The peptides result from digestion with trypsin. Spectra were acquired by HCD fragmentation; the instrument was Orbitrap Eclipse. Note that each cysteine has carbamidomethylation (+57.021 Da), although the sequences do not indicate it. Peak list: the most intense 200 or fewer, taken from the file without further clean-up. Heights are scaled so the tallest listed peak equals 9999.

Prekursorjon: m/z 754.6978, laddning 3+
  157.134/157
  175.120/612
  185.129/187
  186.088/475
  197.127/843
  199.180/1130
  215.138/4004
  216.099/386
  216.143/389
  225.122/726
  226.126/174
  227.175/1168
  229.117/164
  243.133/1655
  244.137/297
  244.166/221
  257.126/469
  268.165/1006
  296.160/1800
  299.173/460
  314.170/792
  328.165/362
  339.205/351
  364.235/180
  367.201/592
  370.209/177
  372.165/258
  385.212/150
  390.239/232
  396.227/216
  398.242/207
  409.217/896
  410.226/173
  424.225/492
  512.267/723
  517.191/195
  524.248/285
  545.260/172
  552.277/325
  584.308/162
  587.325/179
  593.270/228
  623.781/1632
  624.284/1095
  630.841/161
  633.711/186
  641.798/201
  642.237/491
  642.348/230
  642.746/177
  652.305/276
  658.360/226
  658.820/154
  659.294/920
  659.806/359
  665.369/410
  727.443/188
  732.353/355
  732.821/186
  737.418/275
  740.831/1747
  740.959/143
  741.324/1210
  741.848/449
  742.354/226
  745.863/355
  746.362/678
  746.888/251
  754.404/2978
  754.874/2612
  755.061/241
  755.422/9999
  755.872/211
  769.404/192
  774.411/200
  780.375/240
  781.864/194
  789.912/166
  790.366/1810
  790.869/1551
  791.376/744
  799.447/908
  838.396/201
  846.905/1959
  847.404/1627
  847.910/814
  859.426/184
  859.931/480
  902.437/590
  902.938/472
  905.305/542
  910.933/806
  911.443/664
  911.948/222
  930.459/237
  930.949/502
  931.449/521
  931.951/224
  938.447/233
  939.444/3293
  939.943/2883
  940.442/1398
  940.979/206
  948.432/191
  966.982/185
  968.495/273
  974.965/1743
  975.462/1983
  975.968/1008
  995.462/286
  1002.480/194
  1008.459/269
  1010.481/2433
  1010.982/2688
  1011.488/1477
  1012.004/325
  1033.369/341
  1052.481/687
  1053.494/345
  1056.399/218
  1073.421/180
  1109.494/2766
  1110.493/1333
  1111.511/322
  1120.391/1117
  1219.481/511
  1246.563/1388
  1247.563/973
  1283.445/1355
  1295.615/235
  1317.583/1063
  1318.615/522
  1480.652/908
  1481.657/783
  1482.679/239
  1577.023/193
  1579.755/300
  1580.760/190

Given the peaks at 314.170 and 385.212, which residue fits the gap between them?
It works out to 71.042, which fits alanine (A) (residue mass 71.037).

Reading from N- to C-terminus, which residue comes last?
Arginine (R).

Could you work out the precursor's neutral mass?
2261.072 Da = 3 × (m/z − 1.00728).

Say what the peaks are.
  157.134 LA-CO internal
  175.120 y1
  185.129 LA internal
  186.088 GQ internal
  215.138 a2
  216.099 GGT internal
  216.143 a2+i
  225.122 b2-H2O
  226.126 b2-H2O+i
  243.133 b2
  244.137 b2+i
  257.126 QQ internal
  296.160 b3-H2O
  299.173 GQL internal
  314.170 b3
  367.201 b4-H2O
  370.209 AGQL internal
  372.165 YAH internal
  385.212 b4
  398.242 GQLV internal
  409.217 y3
  424.225 b5-H2O
  524.248 y4
  552.277 b6-H2O
  623.781 y12²⁺
  624.284 y12²⁺+i
  652.305 y5
  659.294 y13²⁺
  665.369 b7-H2O
  740.831 y14²⁺
  780.375 y6
  781.864 y15-NH3²⁺
  790.366 y15²⁺
  790.869 y15²⁺+i
  791.376 y15²⁺+2i
  838.396 y16-NH3²⁺
  846.905 y16²⁺
  847.404 y16²⁺+i
  847.910 y16²⁺+2i
  902.437 y17-NH3²⁺
  902.938 y17-NH3²⁺+i
  910.933 y17²⁺
  911.443 y17²⁺+i
  911.948 y17²⁺+2i
  930.459 y18-H2O²⁺
  930.949 y18-NH3²⁺
  931.449 y18-NH3²⁺+i
  931.951 y18-NH3²⁺+2i
  938.447 y8
  939.444 y18²⁺
  939.943 y18²⁺+i
  940.442 y18²⁺+2i
  974.965 y19²⁺
  975.462 y19²⁺+i
  975.968 y19²⁺+2i
  995.462 y9
  1010.481 y20²⁺
  1010.982 y20²⁺+i
  1011.488 y20²⁺+2i
  1052.481 y10
  1109.494 y11
  1110.493 y11+i
  1246.563 y12
  1247.563 y12+i
  1317.583 y13
  1480.652 y14
  1481.657 y14+i

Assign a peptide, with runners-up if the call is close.
1. ELAAGQLVYAHGGGGTQQDSFR (confident)

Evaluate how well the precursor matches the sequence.
Calculated m/z 754.7014 implies an error of -4.8 ppm.